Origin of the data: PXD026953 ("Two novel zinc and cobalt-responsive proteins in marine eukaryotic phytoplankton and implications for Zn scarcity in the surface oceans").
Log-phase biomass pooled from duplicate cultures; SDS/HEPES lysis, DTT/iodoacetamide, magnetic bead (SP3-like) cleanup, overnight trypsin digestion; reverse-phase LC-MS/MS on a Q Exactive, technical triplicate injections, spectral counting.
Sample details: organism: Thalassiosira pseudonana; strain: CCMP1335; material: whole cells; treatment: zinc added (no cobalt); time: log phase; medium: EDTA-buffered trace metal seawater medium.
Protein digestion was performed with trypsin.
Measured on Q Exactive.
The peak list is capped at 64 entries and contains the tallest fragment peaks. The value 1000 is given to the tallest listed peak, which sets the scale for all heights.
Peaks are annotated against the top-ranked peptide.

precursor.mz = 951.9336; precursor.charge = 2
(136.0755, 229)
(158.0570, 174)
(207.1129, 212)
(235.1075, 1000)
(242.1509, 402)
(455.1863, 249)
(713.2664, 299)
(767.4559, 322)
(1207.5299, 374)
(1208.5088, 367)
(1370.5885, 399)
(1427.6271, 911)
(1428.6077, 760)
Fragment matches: 136.0755 -> imm Y, 207.1129 -> a2, 235.1075 -> b2, 242.1509 -> int(IQ), 1207.5299 -> y11, 1370.5885 -> y12, 1427.6271 -> y13
First choice: YAIQGYNGGEC(cam)TVDDLK
Chance of being right: 0.90
PTMs: carbamidomethylation on C11